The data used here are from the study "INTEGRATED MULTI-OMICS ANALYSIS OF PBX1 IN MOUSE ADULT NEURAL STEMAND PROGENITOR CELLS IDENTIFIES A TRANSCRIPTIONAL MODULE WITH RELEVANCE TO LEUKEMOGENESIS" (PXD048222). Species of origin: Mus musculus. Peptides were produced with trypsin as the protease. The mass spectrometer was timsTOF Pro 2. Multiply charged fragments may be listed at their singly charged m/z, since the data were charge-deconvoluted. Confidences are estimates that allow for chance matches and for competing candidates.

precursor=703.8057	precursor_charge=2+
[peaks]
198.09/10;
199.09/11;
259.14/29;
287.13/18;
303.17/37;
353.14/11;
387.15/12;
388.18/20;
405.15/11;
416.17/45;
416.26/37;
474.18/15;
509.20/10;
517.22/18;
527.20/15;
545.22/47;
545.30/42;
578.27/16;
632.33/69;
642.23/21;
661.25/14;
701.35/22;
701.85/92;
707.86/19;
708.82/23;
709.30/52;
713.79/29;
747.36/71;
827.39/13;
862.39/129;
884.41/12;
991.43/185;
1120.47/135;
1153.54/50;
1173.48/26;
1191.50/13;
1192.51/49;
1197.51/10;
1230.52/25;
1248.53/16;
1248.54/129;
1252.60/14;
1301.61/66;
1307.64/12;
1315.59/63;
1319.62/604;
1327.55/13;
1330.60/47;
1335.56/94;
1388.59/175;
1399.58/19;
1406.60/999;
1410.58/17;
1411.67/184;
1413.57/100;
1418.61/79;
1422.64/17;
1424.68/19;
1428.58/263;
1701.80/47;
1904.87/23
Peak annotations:
y2	303.17
y3	416.26
y4	545.30
y5	632.33
y6	747.36
y7	862.39
y8	991.43
y9	1120.47
y10	1191.50
y11	1248.54
y12	1335.56
b4	287.13
b5	416.17
b6	545.22
y11-H2O	1230.52
b3-H2O	198.09
b6-H2O	527.20
b7-H2O	642.23
prec	1406.60
int(GAEE)	387.15
Peptide call: ASGAEEDDSELQR
Estimated confidence: 0.99
Not ruled out: none
Calculated mass: 1405.5957 Da
Precursor mass error: +0.8 ppm
Bond coverage: 11 of 12
Protein match: Nuclear cap-binding protein subunit 3 (Ncbp3, Q8BZR9)
Taxon: Mus musculus
Observed mass: 1405.597 Da
Order not fixed by the main ion series: Q12-R13